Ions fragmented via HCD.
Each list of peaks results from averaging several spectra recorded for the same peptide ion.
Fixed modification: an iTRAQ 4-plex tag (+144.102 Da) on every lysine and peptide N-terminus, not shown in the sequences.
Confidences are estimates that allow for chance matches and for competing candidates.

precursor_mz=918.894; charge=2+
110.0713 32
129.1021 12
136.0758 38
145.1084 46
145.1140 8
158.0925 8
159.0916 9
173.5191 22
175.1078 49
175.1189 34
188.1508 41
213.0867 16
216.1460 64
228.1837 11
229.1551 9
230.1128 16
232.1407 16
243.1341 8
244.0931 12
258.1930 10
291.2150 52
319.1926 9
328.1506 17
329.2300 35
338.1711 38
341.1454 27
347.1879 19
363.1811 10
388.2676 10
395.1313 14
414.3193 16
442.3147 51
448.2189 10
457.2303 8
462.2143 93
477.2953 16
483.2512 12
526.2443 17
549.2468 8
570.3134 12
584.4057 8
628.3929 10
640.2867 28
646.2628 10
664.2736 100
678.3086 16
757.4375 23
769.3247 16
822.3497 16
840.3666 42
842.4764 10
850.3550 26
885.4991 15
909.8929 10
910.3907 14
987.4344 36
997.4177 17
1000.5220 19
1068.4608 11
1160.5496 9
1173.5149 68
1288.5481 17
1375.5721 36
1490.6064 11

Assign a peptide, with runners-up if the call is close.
{"AMDSDWFAENYMGR": "99%"}

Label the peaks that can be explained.
ion	m/z
b5	664.2736
b3	462.2143
y9	1173.5149
b1	216.1460
intact tag	145.1084
y7	840.3666
a1	188.1508
immonium Y	136.0758
y11	1375.5721
y8	987.4344
y1	175.1189
y5	640.2867
b6	850.3550
b2	347.1879
y10	1288.5481
y4	526.2443
b7	997.4177
y7-18	822.3497
y6	769.3247
y2	232.1407
precursor-18^2 isotope	910.3907
int EN	244.0931
b8	1068.4608
y12	1490.6064
y3	363.1811
precursor-18^2	909.8929
b5-18	646.2628
immonium W	159.0916
a2	319.1926
y1-17	158.0925
b4	549.2468

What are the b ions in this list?
b1, b2, b3, b4, b5, b6, b7 and b8.

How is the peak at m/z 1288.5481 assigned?
At m/z 1288.5481: y10, corresponding to the last 10 residues (DWFAENYMGR), charge 1+.

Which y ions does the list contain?
y1, y2, y3, y4, y5, y6, y7, y8, y9, y10, y11 and y12.